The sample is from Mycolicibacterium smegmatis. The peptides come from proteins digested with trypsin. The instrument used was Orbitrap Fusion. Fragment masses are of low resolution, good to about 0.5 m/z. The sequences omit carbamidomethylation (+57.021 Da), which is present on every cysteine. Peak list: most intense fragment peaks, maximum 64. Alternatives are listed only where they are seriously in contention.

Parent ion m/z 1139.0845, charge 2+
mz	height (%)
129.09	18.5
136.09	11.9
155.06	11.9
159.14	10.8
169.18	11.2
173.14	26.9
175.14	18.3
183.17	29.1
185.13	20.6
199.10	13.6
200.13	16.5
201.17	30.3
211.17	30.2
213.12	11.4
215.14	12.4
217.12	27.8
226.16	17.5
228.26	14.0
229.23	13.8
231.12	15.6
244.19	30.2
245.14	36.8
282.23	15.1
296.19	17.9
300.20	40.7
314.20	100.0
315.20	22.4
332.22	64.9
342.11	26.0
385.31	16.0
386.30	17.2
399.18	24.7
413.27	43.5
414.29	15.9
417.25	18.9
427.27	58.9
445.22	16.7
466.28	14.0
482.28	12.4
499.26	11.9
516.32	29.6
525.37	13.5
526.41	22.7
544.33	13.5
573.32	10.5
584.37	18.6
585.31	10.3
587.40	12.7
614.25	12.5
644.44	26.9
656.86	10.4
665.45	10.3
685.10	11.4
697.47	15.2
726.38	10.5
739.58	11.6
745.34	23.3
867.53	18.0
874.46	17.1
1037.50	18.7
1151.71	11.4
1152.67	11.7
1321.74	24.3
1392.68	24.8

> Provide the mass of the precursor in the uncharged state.
The m/z less the proton mass (1.00728), all multiplied by 2, is 2276.154 Da.

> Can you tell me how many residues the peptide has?
The peptide is 24 residues long.

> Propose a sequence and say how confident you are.
MLSIVPLMAGGGLYETGAGGSAPK
Posterior probability: 0.99

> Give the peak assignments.
- y1-H2O, 129.09
- imm. Y, 136.09
- a2, 217.12
- y2-H2O, 226.16
- y2, 244.19
- b2, 245.14
- b3-H2O, 314.20
- y3, 315.20
- b3, 332.22
- y4-NH3, 385.31
- a4, 417.25
- b4-H2O, 427.27
- b4, 445.22
- y6-NH3, 499.26
- y6, 516.32
- b5-H2O, 526.41
- b5, 544.33
- y7, 587.40
- y8, 644.44
- a7, 726.38
- y9, 745.34
- b8-H2O, 867.53
- y10, 874.46
- y11, 1037.50
- y15, 1321.74
- y16, 1392.68

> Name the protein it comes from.
Isocitrate dehydrogenase [NADP] (MSMEG_1654, A0QSZ3), residues 568 to 591.

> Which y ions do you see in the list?
y2, y3, y6, y7, y8, y9, y10, y11, y15 and y16.

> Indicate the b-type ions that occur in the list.
b2, b3, b4 and b5.